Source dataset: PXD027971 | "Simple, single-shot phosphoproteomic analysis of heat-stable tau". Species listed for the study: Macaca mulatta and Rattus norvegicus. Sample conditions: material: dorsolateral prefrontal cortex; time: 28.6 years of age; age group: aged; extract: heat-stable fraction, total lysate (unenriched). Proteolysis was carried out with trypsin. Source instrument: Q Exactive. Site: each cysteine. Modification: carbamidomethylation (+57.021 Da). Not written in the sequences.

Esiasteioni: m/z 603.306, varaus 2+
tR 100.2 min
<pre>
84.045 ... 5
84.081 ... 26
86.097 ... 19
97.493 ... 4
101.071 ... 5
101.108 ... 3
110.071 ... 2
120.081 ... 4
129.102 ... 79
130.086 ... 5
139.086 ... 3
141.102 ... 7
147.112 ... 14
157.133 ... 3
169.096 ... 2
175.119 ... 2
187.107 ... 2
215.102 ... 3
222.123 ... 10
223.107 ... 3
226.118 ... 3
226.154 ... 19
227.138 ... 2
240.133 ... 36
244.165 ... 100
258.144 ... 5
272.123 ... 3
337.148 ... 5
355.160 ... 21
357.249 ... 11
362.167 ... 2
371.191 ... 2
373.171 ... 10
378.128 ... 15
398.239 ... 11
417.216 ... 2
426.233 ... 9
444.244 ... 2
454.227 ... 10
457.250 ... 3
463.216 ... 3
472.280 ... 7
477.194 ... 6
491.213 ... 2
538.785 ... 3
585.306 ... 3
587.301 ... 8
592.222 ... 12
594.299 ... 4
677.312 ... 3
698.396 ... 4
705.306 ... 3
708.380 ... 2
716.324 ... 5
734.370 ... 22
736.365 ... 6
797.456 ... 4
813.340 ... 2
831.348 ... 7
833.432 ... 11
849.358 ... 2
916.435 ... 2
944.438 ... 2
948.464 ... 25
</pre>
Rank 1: EKDVFDDIPK - 99%
Mods: none
Molecular formula: C54H84N12O19
Bonds covered: 9 of 9
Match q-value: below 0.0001
Measured neutral mass: 1204.597 Da
Stretches of unproven order: none
Peak labels:
147.112,y1
244.165,y2
357.249,y3
472.280,y4
587.301,y5
734.370,y6
833.432,y7
948.464,y8
538.785,y9^2
258.144,b2
373.171,b3
849.358,b7
129.102,y1-H2O
130.086,y1-NH3
226.154,y2-H2O
227.138,y2-NH3
240.133,b2-H2O
355.160,b3-H2O
454.227,b4-H2O
716.324,b6-H2O
831.348,b7-H2O
944.438,b8-H2O
594.299,precursor-H2O^2
187.107,internal DV-CO
215.102,internal DV
362.167,internal DVF
378.128,internal FDD
477.194,internal DVFD
491.213,internal FDDI
84.045,imm. E-H2O
84.081,imm. K-NH3
86.097,imm. L/I
101.108,imm. K
120.081,imm. F